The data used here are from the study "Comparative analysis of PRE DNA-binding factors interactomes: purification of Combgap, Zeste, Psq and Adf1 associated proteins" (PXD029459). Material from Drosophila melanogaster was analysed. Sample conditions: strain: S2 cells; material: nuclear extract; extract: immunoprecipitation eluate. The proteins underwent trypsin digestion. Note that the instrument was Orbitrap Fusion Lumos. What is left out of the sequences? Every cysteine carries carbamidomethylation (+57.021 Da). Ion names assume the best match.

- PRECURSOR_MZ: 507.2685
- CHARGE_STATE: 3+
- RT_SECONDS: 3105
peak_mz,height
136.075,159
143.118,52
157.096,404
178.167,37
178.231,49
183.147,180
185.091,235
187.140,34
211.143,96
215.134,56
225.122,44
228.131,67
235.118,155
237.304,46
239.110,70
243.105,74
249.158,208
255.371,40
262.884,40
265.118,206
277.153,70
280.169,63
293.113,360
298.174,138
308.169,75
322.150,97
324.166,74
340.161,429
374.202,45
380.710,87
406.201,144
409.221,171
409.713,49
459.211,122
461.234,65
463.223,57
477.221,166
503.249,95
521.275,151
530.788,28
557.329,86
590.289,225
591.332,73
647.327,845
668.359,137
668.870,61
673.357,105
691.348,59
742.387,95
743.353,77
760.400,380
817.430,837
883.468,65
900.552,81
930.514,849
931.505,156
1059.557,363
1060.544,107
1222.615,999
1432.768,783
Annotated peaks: y2 +HS at 243.105 | y3 +P at 340.161 | y4 +H at 477.221 | y4(2+) at 239.110 | y6 +GL at 647.327 | y6(2+) at 324.166 | y7(2+) +L at 380.710 | y8 +G at 817.430 | y8(2+) at 409.221 | y9 +L at 930.514 | y10 +E at 1059.557 | y11 +Y at 1222.615 | y12(2+) +I at 668.359 | y13 +P at 1432.768 | b2 +SP at 185.091 | b3 +I at 298.174 | b4 +Y at 461.234 | b5 +E at 590.289 | b7 +LG at 760.400 | y3-H2O at 322.150 | y4-H2O at 459.211 | y10-H2O(2+) at 521.275 | b3-H2O at 280.169 | b7-H2O at 742.387 | a2 at 157.096 | int. PI-CO at 183.147 | int. PI at 211.143 | int. HP at 235.118 | int. IY-CO at 249.158 | int. YE-CO at 265.118 | int. IY at 277.153 | int. YE at 293.113 | int. GLH at 308.169 | int. PIYE at 503.249 | int. PIYELG at 673.357 | Imm-Y at 136.075
Rank 1: SPIYELGLGLHPHS
Confidence in the match: 99%
Other contenders: -
Molecular formula: C70H106N18O20
Calculated mass: 1518.7831 Da
Error: +0.4 ppm
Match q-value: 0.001
Protein: Heat shock protein 26 (Hsp26, P02517)
Position in protein: 18-31
Organism: Drosophila melanogaster
Observed mass: 1518.784 Da
Specificity: one end was not made by the enzyme